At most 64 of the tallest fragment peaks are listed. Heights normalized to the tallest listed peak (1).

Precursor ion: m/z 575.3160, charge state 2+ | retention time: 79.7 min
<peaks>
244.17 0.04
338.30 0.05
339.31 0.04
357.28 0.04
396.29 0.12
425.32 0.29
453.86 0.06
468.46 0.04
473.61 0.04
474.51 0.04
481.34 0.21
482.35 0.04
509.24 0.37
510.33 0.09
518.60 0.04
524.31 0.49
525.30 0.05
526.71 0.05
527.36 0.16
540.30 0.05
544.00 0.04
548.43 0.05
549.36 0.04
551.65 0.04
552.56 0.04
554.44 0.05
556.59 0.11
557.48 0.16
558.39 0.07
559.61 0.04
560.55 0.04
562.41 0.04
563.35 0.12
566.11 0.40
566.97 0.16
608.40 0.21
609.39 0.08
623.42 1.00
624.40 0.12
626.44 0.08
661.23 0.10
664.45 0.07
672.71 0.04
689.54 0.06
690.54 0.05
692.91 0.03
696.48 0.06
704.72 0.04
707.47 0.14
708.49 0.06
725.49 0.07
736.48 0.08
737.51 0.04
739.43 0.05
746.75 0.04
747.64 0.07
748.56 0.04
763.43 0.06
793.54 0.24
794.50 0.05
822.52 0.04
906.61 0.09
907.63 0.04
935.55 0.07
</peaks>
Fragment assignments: 338.30 (y2 +YR), 425.32 (y3 +S), 524.31 (y4 +V), 623.42 (y5 +V), 736.48 (y6 +I), 793.54 (y7 +G), 906.61 (y8 +L), 453.86 (y8^2), 244.17 (b2 +EN), 357.28 (b3 +L), 527.36 (b5 +GI), 626.44 (b6 +V), 725.49 (b7 +V), 396.29 (b4-18), 608.40 (b6-18), 707.47 (b7-18), 566.11 (precursor-18^2), 525.30 (y4 M+1), 624.40 (y5 M+1), 737.51 (y6 M+1), 907.63 (y8 M+1)
Peptide call: ENLGIVVSYR
Posterior probability: 99%
Runners-up: none
Mods: none
Cleavages seen: 7 of 9
Residues whose order the peaks leave open: E1-N2, Y9-R10

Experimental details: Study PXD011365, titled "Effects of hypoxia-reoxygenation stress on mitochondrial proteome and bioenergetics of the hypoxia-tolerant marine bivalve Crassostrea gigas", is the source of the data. Biological source: Magallana gigas. Enzyme used for proteolysis: trypsin. The technique used to fragment the peptides was CID. Fragments were measured at unit resolution, so match them within 0.5 m/z.